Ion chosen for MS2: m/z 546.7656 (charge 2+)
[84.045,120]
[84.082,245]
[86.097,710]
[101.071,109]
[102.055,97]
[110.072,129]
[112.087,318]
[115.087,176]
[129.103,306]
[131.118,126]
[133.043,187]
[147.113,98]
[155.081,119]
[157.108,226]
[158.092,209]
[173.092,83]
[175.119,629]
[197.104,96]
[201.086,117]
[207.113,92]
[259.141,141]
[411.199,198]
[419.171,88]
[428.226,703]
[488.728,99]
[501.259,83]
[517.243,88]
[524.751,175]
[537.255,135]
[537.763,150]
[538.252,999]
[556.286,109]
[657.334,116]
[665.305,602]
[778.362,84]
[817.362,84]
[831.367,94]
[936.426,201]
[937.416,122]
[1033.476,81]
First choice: RGVDQTC(cam)TR
Confidence: 99%
Theoretical neutral mass: 1091.5142 Da
Intensity explained: 62%
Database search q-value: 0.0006
Measured neutral mass: 1091.517 Da
Interpreted peaks: immonium Q-NH3 = 84.045 | immonium Q = 101.071 | immonium R-NH3 = 112.087 | immonium C(cam) = 133.043 | y1-H2O = 157.108 | y1-NH3 = 158.092 | y1 = 175.119 | b2-NH3 = 197.104 | y2-NH3 = 259.141 | b4-NH3 = 411.199 | y3-NH3 = 419.171 | b4 = 428.226 | parent-H2O++ = 537.763 | parent-NH3++ = 538.252 | b5 = 556.286 | b6 = 657.334 | y5 = 665.305 | b7 = 817.362 | y8 = 936.426

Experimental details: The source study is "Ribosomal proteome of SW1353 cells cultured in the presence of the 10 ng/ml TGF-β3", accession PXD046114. Sampled organism(s): Homo sapiens. Peptides were produced with trypsin as the protease. MS instrument: Q Exactive HF.